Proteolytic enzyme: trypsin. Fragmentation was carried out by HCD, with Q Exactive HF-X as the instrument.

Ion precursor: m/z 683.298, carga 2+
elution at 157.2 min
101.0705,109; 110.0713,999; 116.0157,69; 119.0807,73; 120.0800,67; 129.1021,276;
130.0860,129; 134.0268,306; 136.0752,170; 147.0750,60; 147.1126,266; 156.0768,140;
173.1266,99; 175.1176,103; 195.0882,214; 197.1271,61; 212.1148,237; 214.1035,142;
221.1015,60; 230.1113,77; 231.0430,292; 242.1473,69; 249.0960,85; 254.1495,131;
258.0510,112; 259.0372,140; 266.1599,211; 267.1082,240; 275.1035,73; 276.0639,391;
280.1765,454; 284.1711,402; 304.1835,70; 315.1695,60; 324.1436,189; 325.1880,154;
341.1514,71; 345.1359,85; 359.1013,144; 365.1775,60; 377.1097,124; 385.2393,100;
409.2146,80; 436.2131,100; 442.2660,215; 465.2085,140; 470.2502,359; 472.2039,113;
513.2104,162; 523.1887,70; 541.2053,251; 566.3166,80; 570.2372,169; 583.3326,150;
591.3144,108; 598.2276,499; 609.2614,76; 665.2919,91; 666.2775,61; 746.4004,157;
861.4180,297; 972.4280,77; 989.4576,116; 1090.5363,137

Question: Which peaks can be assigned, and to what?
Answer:
m/z 147.1126: y_1 +K
m/z 284.1711: y_2 +H
m/z 470.2502: y_3 +W
m/z 583.3326: y_4 +I
m/z 746.4004: y_5 +Y
m/z 861.4180: y_6 +D
m/z 1090.5363: y_8 +TQ
m/z 276.0639: b_2 +C[Carboxymethyl]N
m/z 377.1097: b_3 +T
m/z 129.1021: y_1-18
m/z 130.0860: y_1-17
m/z 266.1599: y_2-18
m/z 258.0510: b_2-18
m/z 259.0372: b_2-17
m/z 359.1013: b_3-18
m/z 134.0268: a_1
m/z 230.1113: int TQ
m/z 324.1436: int WH
m/z 101.0705: Q immonium
m/z 110.0713: H immonium
m/z 136.0752: Y immonium

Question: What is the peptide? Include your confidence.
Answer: C[Carboxymethyl]NTQDYIWHK 99%